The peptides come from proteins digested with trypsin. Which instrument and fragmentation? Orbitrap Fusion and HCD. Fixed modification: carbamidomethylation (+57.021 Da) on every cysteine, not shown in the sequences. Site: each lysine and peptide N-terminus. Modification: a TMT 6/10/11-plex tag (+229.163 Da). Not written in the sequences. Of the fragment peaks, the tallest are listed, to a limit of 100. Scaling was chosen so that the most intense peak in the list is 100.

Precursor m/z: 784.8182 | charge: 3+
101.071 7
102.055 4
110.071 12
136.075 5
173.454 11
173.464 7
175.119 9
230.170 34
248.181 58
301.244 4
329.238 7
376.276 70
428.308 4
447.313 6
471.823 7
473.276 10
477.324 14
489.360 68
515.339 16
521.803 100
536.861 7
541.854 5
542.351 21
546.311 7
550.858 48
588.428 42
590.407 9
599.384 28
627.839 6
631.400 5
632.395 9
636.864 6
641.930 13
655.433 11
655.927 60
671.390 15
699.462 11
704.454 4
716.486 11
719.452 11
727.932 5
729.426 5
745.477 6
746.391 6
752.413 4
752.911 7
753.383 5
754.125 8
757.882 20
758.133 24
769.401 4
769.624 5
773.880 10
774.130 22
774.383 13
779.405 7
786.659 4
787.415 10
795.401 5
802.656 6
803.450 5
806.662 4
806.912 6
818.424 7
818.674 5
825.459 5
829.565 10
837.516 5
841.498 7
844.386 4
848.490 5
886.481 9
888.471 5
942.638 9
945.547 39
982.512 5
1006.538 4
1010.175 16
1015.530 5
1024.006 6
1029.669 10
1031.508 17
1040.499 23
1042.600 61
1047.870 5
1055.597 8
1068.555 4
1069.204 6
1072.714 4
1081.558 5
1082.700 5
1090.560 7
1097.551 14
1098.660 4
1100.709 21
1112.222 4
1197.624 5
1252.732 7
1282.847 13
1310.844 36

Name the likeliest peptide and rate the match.
1. EKIISAPLPPEELTK [0.99]

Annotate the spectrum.
102.06 -> immonium E | 230.17 -> intact tag | 376.28 -> y1 | 471.82 -> b4^2+ | 473.28 -> y6^2+ | 477.32 -> y2 | 515.34 -> b5^2+ | 521.80 -> y7^2+ | 541.85 -> b6-18^2+ | 550.86 -> b6^2+ | 590.41 -> y3 | 599.38 -> b7^2+ | 655.93 -> b8^2+ | 704.45 -> b9^2+ | 719.45 -> y4 | 848.49 -> y5 | 942.64 -> b4 | 945.55 -> y6 | 1029.67 -> b5 | 1042.60 -> y7 | 1072.71 -> a6 | 1082.70 -> b6-18 | 1100.71 -> b6 | 1252.73 -> y9 | 1282.85 -> a8 | 1310.84 -> b8